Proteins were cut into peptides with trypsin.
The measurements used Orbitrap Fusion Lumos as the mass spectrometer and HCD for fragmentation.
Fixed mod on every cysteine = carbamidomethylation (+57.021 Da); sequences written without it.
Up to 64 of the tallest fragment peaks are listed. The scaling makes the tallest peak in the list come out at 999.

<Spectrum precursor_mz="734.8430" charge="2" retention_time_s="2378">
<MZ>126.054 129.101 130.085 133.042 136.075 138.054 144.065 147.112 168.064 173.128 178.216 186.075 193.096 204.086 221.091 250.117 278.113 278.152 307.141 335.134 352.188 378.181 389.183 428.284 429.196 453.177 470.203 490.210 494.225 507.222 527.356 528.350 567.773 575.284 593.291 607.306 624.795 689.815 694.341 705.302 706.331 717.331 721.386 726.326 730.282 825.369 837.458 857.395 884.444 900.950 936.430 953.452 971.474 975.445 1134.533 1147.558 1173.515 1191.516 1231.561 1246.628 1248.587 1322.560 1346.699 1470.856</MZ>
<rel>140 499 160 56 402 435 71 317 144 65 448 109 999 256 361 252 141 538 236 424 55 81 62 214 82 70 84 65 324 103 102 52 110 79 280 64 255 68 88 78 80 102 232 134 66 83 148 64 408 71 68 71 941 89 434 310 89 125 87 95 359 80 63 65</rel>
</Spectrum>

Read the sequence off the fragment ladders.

The precursor at m/z 734.8430 with charge 2+ has a neutral mass of 1467.671 Da.

y ladder from the C-terminus, baseline water + proton = 19.018:
y1 147.112: +128.094 = K
y2 278.152: +131.040 = M
y4 494.225: +216.073 = a gap (could be D + T, or E + S, in either order)
y5 593.291: +99.066 = V
y6 721.386: +128.095 = K
y7 884.444: +163.058 = Y
y8 971.474: +87.030 = S
y9 1134.533: +163.059 = Y
y10 1248.587: +114.054 = N
What is left from the last y ion to MH+: 220.09 = a gap (could be G + Y, in either order)

Reading from the N-terminal end, the b series starts at a proton (1.007):
b2 221.091: +220.084 = a gap (could be G + Y, in either order)
b3 335.134: +114.043 = N
b ion 975.445: +640.311 = a gap of unknown composition
b ion 1191.516: +216.071 = a gap (could be D + T, or E + S, in either order)
b ion 1322.560: +131.044 = M
Whole peptide (MH+, less water) minus the last b ion: 128.11 = K

So far the sequence reads [gap 220.084]NYSYKV[gap 216.071]MK, with masses in place of the unread parts.

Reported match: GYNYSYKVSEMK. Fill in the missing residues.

GY accounts for the 220.084 gap (calc. 220.085).
SE accounts for the 216.071 gap (calc. 216.075).
Calculated mass 1467.670 Da; observed 1467.671 Da.

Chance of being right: 99%
Matched peaks:
147.112 y(1)+
278.152 y(2)+
494.225 y(4)+
593.291 y(5)+
721.386 y(6)+
884.444 y(7)+
971.474 y(8)+
1134.533 y(9)+
567.773 y(9)++
1248.587 y(10)+
624.795 y(10)++
706.331 y(11)++
221.091 b(2)+
335.134 b(3)+
975.445 b(8)+
1191.516 b(10)+
1322.560 b(11)+
129.101 y(1)-H2O+
130.085 y(1)-NH3+
389.183 y(3)-H2O+
575.284 y(5)-H2O+
352.188 y(6)-H2O++
953.452 y(8)-H2O+
1231.561 y(10)-NH3+
730.282 b(6)-H2O+
1173.515 b(10)-H2O+
193.096 a(2)+
307.141 a(3)+
726.326 precursor-NH3++
250.117 internal YN-CO
278.113 internal YN
136.075 imm(Y)